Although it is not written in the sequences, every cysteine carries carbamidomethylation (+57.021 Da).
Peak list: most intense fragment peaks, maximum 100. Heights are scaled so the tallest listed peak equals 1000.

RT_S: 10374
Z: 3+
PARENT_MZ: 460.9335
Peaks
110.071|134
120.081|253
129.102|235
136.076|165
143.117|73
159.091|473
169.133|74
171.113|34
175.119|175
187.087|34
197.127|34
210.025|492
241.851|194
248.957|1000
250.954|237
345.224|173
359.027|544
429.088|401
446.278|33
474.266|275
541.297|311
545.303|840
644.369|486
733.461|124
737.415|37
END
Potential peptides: {"QLDIAPVVAEAVR": "99%"}
Mods: none; Monoisotopic mass: 1379.7773 Da; Mass error: +1.0 ppm; Bonds covered: 6 of 12; From protein: Ribose-phosphate pyrophosphokinase (prs, Q88PX6); Position in protein: 288-300; Measured neutral mass: 1379.779 Da
Fragment assignments:
y1	175.119
y3	345.224
y4	474.266
y5	545.303
y6	644.369
b5	541.297
b7	737.415

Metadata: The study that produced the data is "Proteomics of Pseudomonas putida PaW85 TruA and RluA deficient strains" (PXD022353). organism=Pseudomonas putida KT2440. Sample conditions: strain: PaW85 (KT2440 isogenic); material: whole cells; genotype: truA deletion; medium: M9 glucose + casamino acids; time: mid-log phase. Digest: trypsin. The instrument was LTQ Orbitrap XL.